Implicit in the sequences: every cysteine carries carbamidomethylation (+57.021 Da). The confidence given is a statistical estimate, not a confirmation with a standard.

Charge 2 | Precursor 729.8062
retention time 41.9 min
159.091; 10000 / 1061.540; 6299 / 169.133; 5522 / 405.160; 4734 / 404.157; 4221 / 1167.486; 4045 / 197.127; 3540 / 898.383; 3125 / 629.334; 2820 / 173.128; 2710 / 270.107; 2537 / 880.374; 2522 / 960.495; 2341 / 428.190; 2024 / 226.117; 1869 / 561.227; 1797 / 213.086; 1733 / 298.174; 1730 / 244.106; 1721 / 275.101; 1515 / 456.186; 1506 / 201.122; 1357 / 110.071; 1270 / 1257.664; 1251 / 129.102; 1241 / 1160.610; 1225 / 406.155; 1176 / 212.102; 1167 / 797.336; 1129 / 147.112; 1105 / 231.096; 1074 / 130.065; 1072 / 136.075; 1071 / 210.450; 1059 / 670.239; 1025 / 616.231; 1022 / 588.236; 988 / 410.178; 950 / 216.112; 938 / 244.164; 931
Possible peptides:
1) LPHCASMTPDGWS	70%
Precursor neutral mass: 1457.598 Da
Annotation:
159.091; 10000 = W immonium / 1061.540; 6299 = none / 169.133; 5522 = none / 405.160; 4734 = none / 404.157; 4221 = none / 1167.486; 4045 = b(11) / 197.127; 3540 = none / 898.383; 3125 = b(8) / 629.334; 2820 = none / 173.128; 2710 = none / 270.107; 2537 = internal PDG / 880.374; 2522 = b(8)-H2O / 960.495; 2341 = none / 428.190; 2024 = none / 226.117; 1869 = none / 561.227; 1797 = y(5) / 213.086; 1733 = none / 298.174; 1730 = none / 244.106; 1721 = none / 275.101; 1515 = none / 456.186; 1506 = internal PDGW / 201.122; 1357 = none / 110.071; 1270 = H immonium / 1257.664; 1251 = none / 129.102; 1241 = none / 1160.610; 1225 = none / 406.155; 1176 = none / 212.102; 1167 = none / 797.336; 1129 = b(7) / 147.112; 1105 = none / 231.096; 1074 = none / 130.065; 1072 = none / 136.075; 1071 = none / 210.450; 1059 = none / 670.239; 1025 = none / 616.231; 1022 = none / 588.236; 988 = none / 410.178; 950 = none / 216.112; 938 = none / 244.164; 931 = none

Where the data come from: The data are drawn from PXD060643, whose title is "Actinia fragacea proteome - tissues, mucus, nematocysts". Taxonomy: Actinia fragacea. Proteolysis was carried out with trypsin. MS instrument: Q Exactive HF | fragmentation: HCD.